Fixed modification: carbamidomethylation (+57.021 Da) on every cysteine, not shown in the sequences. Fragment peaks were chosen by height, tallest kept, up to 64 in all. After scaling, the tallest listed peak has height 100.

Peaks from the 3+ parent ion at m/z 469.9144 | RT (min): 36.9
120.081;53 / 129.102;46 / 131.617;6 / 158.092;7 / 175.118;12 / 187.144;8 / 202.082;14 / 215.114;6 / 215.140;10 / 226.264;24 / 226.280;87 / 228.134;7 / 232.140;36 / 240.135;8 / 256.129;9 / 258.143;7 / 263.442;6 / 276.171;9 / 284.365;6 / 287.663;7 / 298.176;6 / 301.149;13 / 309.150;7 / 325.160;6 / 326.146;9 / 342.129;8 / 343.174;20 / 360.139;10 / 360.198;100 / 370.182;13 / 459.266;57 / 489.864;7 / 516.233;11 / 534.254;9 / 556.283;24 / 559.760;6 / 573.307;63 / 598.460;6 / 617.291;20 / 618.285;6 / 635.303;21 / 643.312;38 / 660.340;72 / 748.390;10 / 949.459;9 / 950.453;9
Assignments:
immonium F: 120.08
y1-NH3: 158.09
y1: 175.12
internal-TL-CO: 187.14
internal-SN: 202.08
y2-NH3: 215.11
internal-TL: 215.14
internal-VQ: 228.13
y2: 232.14
internal-KE-H2O: 240.14
internal-KE: 258.14
b2: 276.17
internal-SNV: 301.15
b5-H2O++: 309.15
internal-EET-H2O: 342.13
y3-NH3: 343.17
internal-EET: 360.14
y3: 360.20
y4: 459.27
b4: 534.25
y5-NH3: 556.28
y5: 573.31
b5-H2O: 617.29
b5: 635.30
y6-NH3: 643.31
y6: 660.34
b6: 748.39
b8: 949.46
Peptide: FKEETLSNVQGR
Conf.: very strong
Modified residues: none; Mass error: +4.2 ppm; Share of listed intensity explained: 71%; Bond coverage: 9 of 11; Neutral mass: 1406.721 Da; Stretches of unproven order: F1-K2

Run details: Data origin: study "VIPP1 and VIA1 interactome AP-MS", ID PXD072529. Species listed for the study: Synechocystis sp. PCC 6803 and Chlamydomonas reinhardtii. The study identifies interaction partners of the chloroplast protein VIA1 and the thylakoid remodelling factor VIPP1, using FLAG and anti-VIPP1 co-immunoprecipitation with mass spectrometry in Chlamydomonas reinhardtii under standard and high light, in wild type and via1 backgrounds, with bead-only or untagged controls. A FLAG IP of a tagged VIA1 ortholog in Synechocystis sp. PCC 6803 tests conservation. The sample: extract: co-immunoprecipitation eluate, in-gel trypsin digest. The protease used was trypsin. Precursors were fragmented using HCD.